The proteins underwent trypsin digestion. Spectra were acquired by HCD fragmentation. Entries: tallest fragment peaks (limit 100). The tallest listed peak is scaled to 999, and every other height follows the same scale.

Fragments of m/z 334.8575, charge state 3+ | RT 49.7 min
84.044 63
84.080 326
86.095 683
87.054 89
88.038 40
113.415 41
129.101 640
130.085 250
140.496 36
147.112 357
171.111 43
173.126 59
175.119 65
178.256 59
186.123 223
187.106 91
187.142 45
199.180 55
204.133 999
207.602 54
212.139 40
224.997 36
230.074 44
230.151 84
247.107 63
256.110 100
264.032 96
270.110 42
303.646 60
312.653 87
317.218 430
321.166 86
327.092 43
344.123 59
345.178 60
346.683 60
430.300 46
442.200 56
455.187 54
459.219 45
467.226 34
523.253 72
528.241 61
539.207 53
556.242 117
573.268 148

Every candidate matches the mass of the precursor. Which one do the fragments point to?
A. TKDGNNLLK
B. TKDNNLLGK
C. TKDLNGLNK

B; TKDNNLLGK. The b and y ions that match come to 4 for A, 8 for B and 3 for C.

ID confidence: 99%
Fragment ions:
84.080: K-NH3 immonium
86.095: L/I immonium
87.054: N immonium
88.038: D immonium
129.101: y1-H2O
130.085: y1-NH3
147.112: y1
171.111: int(LG)
186.123: y2-H2O
187.106: y2-NH3
204.133: y2
212.139: b2-H2O
230.151: b2
317.218: y3
345.178: b3
430.300: y4
442.200: b4-NH3
459.219: b4
556.242: b5-NH3
573.268: b5